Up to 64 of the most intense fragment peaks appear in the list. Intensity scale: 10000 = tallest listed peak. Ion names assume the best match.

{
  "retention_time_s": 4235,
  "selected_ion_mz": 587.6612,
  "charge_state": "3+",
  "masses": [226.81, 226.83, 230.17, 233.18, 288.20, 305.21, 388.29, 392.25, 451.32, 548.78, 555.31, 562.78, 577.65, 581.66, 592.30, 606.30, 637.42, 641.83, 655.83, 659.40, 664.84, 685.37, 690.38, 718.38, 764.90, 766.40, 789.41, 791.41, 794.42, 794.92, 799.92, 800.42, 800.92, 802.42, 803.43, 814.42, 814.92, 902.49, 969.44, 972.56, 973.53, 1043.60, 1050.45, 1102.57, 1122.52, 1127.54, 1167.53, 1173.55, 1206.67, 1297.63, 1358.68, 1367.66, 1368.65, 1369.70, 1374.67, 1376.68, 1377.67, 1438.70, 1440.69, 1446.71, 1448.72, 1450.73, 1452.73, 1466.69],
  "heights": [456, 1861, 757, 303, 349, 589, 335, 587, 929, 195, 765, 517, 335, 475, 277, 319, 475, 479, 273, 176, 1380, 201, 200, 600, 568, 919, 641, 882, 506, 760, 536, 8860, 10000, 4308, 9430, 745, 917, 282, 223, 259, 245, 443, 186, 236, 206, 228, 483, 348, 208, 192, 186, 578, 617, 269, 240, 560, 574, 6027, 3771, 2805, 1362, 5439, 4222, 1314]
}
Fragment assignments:
whole tag: 305.21
b1: 392.25
y1: 451.32
b2: 555.31
precursor-H2O^3+: 581.66
y3: 637.42
y9^2+: 685.37
a3: 690.38
b3: 718.38
b4: 789.41
b5: 902.49
y6: 972.56
b6: 973.53
y7: 1043.60
y8: 1206.67
Call: (+304.21)-SYYALAESVK(+304.21) and a sodium ion in place of a proton (+21.982 Da), position not fixed by the fragments
Confidence in the match: 40%

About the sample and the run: The protein sample was treated with trypsin for digestion. Spectra were acquired on Orbitrap Fusion Lumos.